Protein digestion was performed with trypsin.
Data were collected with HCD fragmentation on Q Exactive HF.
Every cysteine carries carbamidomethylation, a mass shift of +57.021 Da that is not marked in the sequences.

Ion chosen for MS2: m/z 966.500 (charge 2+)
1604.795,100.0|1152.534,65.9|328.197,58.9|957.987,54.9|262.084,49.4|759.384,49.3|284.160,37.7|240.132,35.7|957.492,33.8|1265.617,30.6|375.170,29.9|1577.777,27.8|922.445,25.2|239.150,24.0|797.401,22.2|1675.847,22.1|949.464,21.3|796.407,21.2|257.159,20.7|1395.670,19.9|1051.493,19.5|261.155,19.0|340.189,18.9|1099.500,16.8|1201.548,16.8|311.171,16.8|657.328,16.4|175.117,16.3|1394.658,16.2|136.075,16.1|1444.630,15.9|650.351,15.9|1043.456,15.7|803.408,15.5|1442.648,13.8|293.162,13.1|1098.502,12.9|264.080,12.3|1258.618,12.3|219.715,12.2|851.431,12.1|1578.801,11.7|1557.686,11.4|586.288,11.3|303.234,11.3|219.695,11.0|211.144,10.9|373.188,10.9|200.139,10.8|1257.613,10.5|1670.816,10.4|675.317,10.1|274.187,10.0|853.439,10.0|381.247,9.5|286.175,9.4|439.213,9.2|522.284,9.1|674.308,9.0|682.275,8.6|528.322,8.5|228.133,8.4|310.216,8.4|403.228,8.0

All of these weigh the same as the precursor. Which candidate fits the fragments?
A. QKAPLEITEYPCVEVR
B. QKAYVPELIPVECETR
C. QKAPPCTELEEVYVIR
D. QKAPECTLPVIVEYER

Candidate A, QKAPLEITEYPCVEVR. Compare the matched b and y ions: 13 for A, 5 for B, 5 for C and 5 for D.

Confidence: confident
Fragment annotation: 136.075 -> Y immonium, 175.117 -> y1, 200.139 -> internal-KA, 211.144 -> internal-PL, 239.150 -> b2-H2O, 240.132 -> b2-NH3, 257.159 -> b2, 274.187 -> y2, 311.171 -> b3-NH3, 328.197 -> b3, 340.189 -> internal-PLE, 403.228 -> y3, 650.351 -> b6-NH3, 759.384 -> y6, 922.445 -> y7, 957.492 -> prec-H2O(2+), 957.987 -> prec-NH3(2+), 1051.493 -> y8, 1152.534 -> y9, 1265.617 -> y10, 1394.658 -> y11, 1395.670 -> y11 isotope, 1604.795 -> y13, 1675.847 -> y14